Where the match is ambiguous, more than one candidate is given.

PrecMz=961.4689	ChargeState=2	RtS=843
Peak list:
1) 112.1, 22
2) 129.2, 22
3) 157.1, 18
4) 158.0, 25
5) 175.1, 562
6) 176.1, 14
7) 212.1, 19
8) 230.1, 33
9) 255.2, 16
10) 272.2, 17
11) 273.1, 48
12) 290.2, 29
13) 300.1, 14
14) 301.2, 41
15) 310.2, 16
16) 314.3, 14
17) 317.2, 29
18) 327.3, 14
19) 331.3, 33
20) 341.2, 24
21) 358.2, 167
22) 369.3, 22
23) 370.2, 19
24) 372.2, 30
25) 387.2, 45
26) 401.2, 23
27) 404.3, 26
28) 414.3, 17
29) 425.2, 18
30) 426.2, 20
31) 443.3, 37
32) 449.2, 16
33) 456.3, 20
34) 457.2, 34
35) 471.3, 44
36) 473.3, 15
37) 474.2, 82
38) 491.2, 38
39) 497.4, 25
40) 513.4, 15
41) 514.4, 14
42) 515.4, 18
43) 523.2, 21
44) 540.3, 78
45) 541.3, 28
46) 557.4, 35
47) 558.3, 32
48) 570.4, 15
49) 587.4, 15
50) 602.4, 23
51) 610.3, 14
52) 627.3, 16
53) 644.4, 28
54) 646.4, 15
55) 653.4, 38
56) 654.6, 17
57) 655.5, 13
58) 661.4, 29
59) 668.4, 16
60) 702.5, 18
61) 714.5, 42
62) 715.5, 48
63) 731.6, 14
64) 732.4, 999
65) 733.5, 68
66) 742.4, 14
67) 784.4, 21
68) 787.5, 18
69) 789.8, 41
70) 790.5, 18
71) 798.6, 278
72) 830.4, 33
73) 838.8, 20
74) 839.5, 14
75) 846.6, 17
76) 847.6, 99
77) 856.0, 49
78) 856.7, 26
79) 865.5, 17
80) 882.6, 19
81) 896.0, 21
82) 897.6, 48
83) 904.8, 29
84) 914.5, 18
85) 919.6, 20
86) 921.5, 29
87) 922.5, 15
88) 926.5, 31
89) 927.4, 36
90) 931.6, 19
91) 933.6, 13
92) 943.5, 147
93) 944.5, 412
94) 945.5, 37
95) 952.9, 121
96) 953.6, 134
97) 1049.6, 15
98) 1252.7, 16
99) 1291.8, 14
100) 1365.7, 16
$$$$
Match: NPDSSLNQQHMLPERR
Confidence: 99%
Modified residues: none; Intensity explained: 24%; Bond coverage: 5 of 15; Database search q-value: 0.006; From protein: Uncharacterized protein YhhA (yhhA, P0ADX7); Taxon: Escherichia coli; Residues whose order the peaks leave open: N1-P2, S4-L12, P13-E14
Assigned peaks: y1 +R (175.1); y2 +R (331.3); y4 +PE (557.4); y13++ (798.6); y14++ +D (856.0); y1-NH3 (158.0); y3-NH3 (443.3); y4-NH3 (540.3); y5-NH3 (653.4); y6-NH3 (784.4); y7-NH3 (921.5); y4-NH3 iso1 (541.3); y5-NH3 iso1 (654.6); y7-NH3 iso1 (922.5)

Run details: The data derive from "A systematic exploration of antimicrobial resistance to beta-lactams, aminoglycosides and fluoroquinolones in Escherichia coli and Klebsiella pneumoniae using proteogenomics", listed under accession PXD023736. Taxonomy: Escherichia coli. Sample conditions: material: cell pellet; medium: Mueller-Hinton II broth; time: overnight culture. The peptides result from digestion with trypsin. Instrument and fragmentation method: Orbitrap Fusion Lumos, HCD. MS2 resolution: low (0.5 m/z tolerance).